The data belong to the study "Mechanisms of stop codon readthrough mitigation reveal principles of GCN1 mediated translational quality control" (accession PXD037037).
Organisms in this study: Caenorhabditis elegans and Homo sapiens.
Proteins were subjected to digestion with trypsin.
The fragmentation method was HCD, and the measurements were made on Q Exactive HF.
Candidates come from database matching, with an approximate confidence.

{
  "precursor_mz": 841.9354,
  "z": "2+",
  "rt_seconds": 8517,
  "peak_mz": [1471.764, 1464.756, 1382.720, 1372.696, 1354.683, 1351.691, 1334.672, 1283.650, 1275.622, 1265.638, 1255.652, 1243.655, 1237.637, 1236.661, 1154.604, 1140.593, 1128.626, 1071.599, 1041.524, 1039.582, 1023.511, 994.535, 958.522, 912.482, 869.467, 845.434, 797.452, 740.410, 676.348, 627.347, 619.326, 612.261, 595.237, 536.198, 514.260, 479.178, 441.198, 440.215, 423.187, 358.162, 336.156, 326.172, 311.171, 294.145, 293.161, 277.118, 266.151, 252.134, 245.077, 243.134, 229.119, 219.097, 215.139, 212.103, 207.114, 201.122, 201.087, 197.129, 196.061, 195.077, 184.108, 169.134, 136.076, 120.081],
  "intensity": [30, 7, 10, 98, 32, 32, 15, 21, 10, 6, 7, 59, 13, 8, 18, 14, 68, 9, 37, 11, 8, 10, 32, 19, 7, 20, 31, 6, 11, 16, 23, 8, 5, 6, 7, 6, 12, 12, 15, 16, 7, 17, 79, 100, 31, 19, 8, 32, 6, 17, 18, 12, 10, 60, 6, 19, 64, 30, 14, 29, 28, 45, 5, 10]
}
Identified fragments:
- int. PV-28, 169.13
- a2, 184.11
- b2-17, 195.08
- int. PV, 197.13
- y2-18, 201.09
- int. VE-28, 201.12
- b2, 212.10
- int. IE-28, 215.14
- y2, 219.10
- int. VE, 229.12
- int. IE, 243.13
- int. ED, 245.08
- b3-18, 293.16
- b3-17, 294.15
- b3, 311.17
- int. PVE, 326.17
- int. IED, 358.16
- b4-17, 423.19
- b4, 440.22
- int. PVED, 441.20
- int. RIED, 514.26
- b6-17, 595.24
- b6, 612.26
- b12(2+), 676.35
- y7, 845.43
- y8, 958.52
- b9, 994.54
- y9, 1071.60
- y10, 1128.63
- b11, 1236.66
- y11, 1243.66
- b12-17, 1334.67
- b12, 1351.69
- y12-18, 1354.68
- y12, 1372.70
- b13, 1464.76
- y13, 1471.76
Best hit: NPVEDGILRIEDLEA
ID confidence: near certain
Lower-ranked matches: nothing close
Modifications: none; Monoisotopic mass: 1681.8523 Da; Precursor error: +2.4 ppm; Protein match: Large ribosomal subunit protein eL22 (rpl-22, P52819); Observed mass: 1681.856 Da; Peptide ends: one end was not made by the enzyme